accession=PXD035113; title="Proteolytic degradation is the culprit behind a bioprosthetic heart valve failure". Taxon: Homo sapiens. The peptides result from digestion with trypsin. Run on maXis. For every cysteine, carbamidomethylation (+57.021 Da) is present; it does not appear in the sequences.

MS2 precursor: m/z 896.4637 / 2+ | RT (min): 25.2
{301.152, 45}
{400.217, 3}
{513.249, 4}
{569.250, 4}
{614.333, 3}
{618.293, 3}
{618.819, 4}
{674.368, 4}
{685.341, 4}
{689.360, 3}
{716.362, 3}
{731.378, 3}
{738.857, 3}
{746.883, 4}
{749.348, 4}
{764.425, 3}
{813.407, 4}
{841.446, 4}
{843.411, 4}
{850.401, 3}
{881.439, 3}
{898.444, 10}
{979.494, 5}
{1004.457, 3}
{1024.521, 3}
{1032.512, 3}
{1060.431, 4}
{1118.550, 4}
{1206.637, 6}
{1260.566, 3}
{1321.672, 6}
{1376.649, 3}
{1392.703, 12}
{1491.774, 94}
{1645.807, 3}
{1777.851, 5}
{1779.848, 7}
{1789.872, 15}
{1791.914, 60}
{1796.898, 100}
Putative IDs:
1. TKTETITGFQVDAVPAN, fairly high, 90%
Mods: none | Formula: C78H126N20O28 | Cleavages seen: 7 of 16 | Organism: Homo sapiens | Specificity: one end was not made by the enzyme
Labelled peaks: 1491.774 -> b14; 1791.914 -> precursor; 301.152 -> y3; 1392.703 -> b13; 1321.672 -> b12; 1206.637 -> b11; 979.494 -> b9; 569.250 -> y6-NH3; 1118.550 -> y11; 674.368 -> b6; 813.407 -> y8; 685.341 -> y7; 400.217 -> y4